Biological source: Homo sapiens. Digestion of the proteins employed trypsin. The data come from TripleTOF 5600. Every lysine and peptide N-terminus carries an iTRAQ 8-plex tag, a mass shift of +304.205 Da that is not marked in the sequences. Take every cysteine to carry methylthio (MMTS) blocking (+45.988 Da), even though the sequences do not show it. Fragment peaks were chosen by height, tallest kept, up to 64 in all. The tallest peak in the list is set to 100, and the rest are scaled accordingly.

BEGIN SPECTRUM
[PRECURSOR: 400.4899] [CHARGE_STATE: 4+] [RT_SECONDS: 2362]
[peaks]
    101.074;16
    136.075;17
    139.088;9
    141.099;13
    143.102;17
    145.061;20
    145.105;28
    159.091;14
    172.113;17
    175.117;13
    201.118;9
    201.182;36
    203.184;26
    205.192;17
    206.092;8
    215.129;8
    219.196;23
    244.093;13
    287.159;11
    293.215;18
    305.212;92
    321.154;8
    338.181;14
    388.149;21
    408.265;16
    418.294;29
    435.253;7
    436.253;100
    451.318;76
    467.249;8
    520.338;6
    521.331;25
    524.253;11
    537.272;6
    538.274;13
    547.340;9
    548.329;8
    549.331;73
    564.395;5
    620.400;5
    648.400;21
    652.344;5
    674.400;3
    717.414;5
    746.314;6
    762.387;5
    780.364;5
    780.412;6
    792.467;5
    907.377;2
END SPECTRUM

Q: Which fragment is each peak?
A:
m/z 451.318: y1
m/z 564.395: y2
m/z 436.253: b1
m/z 549.331: b2
m/z 648.400: b3
m/z 792.467: b5
m/z 717.414: b4-18
m/z 408.265: a1
m/z 620.400: a3
m/z 244.093: internal AGD
m/z 305.212: tag ion

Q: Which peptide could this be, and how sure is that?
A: MLVSGAGDIK (99%)